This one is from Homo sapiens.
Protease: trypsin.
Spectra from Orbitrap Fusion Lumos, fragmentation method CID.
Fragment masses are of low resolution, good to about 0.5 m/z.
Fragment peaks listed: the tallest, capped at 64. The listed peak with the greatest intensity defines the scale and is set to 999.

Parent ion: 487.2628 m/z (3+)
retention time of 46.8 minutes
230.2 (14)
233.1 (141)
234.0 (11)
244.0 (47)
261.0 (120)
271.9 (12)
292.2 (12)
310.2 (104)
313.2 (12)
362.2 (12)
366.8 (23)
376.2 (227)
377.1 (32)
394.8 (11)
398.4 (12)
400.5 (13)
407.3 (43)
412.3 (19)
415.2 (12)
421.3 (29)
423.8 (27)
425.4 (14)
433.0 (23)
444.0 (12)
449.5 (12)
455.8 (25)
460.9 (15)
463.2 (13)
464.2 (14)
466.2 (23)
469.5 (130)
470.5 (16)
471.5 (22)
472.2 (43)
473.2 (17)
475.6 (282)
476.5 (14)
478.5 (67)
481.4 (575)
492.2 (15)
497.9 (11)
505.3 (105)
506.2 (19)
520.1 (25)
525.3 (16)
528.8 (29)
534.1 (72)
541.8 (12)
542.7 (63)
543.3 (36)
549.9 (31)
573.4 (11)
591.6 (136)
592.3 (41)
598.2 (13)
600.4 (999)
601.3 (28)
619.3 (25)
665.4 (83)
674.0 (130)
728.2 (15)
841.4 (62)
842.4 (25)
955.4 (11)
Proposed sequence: LFTDHGGLNEK[TMT6plex]
Certainty: confident, 99%
Alternatives: nothing close
Molecular formula: C62[13C]4H103N16[15N]O20
Precursor mass error: -0.3 ppm
Bond coverage: 7 of 10
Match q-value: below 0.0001
Assigned peaks: 600.4 y9++ | 481.4 p-H2O+++ | 376.2 y1 | 233.1 a2 | 591.6 y9-H2O++ or y9-NH3++ | 674.0 y10++ | 469.5 b9-H2O++ | 261.0 b2 | 505.3 y2 | 310.2 y3++ | 478.5 b9++ | 542.7 b10++ | 841.4 b8 | 377.1 y1 isotope | 549.9 y8++ | 421.3 b8++ | 423.8 y6++ | 619.3 y3 | 842.4 b8 isotope | 506.2 y2 isotope